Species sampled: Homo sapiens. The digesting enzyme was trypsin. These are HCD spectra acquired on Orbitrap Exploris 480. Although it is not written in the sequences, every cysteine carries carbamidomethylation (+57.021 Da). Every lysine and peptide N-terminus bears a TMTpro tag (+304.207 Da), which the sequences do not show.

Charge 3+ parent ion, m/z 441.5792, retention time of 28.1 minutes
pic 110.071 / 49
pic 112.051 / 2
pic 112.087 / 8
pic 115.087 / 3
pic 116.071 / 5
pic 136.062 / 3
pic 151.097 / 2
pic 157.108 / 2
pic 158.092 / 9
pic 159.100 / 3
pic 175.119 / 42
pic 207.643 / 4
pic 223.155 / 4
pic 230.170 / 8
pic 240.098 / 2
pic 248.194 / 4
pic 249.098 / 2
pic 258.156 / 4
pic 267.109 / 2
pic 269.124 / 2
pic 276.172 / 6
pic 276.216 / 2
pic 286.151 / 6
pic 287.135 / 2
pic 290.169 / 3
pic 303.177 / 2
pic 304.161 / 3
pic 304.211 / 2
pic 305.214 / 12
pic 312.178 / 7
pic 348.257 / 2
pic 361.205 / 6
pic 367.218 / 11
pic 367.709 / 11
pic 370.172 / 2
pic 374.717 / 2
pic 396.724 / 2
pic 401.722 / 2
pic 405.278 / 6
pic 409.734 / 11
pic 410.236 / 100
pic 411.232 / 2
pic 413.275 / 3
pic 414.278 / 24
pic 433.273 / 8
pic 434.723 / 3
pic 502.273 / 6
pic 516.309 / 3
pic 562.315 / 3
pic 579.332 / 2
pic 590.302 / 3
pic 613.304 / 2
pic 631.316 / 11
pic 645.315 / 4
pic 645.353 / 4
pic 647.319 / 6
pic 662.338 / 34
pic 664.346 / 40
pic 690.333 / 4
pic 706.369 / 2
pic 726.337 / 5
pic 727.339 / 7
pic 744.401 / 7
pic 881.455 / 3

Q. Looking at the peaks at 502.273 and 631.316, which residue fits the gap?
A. The gap is 129.043, which matches glutamate (E), residue mass 129.043.

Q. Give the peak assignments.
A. y1 +R (175.119) | y2 +Q (303.177) | y4 +AQ (502.273) | y5 +E (631.316) | y6 +I (744.401) | y7 +H (881.455) | b2 +HH (579.332) | b2++ (290.169) | b4++ +IE (411.232) | y1-H2O (157.108) | y1-NH3 (158.092) | y2-NH3 (286.151) | y5-H2O (613.304) | a1 (414.278) | imm H (110.071) | imm R-NH3 (112.087) | tag ion (305.214)

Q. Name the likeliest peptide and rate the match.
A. HHIEAQQR (confident)

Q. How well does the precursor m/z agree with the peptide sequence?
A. The calculated m/z equals 441.5798; accordingly, the error equals -1.4 ppm.

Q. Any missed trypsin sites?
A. No.

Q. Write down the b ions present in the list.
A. b2 and b4.